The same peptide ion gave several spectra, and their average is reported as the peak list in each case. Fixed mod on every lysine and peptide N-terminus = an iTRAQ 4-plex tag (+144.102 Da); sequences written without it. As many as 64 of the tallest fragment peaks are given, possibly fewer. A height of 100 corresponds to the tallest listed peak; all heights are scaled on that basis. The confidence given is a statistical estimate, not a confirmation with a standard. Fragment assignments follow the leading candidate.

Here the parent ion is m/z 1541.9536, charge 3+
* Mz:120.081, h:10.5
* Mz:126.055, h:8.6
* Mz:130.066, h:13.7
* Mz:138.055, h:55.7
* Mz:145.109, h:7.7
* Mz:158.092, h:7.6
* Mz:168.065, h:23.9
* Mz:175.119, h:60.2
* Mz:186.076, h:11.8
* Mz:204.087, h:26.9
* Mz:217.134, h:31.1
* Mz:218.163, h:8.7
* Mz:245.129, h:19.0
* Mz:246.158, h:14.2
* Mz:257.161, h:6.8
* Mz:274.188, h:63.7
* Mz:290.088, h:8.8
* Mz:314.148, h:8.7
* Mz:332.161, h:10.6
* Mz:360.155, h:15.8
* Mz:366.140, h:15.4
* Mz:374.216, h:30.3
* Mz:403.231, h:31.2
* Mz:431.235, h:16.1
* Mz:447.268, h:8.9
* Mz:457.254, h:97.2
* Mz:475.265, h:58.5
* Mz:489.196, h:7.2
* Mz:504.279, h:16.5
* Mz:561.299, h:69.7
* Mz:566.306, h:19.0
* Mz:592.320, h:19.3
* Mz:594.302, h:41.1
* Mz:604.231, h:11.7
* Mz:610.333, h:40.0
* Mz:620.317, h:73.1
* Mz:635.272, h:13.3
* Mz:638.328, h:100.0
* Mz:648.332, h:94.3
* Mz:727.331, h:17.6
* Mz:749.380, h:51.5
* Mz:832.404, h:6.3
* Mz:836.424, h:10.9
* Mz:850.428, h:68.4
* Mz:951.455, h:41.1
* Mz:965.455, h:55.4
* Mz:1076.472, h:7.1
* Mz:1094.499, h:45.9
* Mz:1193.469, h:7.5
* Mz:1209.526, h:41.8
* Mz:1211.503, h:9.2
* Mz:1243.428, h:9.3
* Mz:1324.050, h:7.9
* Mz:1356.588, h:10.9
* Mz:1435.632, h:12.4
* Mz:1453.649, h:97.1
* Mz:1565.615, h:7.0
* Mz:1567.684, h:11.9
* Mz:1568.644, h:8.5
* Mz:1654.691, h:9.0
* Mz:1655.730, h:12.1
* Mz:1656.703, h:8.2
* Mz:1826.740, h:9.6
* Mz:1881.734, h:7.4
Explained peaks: b4 638.33, b3-18 457.25, y13 1453.65, y6 648.33, b4-18 620.32, y5 561.30, y8 850.43, y2 274.19, y1 175.12, b3 475.27, y9 965.46, y7 749.38, y10 1094.50, y11 1209.53, b7 951.46, a4 610.33, y3 403.23, PF-28 internal 217.13, b2 374.22, PF internal 245.13, y13^2 727.33, y4 504.28, PFD internal 360.16, b1 246.16, PFSSTD internal 635.27, y13-18 1435.63, y14 1567.68, PFDED internal 604.23, b6 836.42, y12 1356.59, PFS internal 332.16, immonium F 120.08, a3 447.27, a1 218.16, PFS-18 internal 314.15, tag ion 145.11, y1-17 158.09, PFDE internal 489.20, y2-17 257.16
Best match: TQTYPTDWS[Phospho]DDESNNPFSSTDANGDSNPFDEDTTSGTEVR
Est. probability: 0.65
Next best: TQTYPTDWSDDES[Phospho]NNPFSSTDANGDSNPFDEDTTSGTEVR, probability 0.10; TQTYPTDWSDDESNNPFS[Phospho]STDANGDSNPFDEDTTSGTEVR, probability 0.05; TQTYPTDWSDDESNNPFSS[Phospho]TDANGDSNPFDEDTTSGTEVR, probability 0.05
Organism: Mus musculus

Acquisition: This one is from Mus musculus. MS/MS fragmentation: HCD.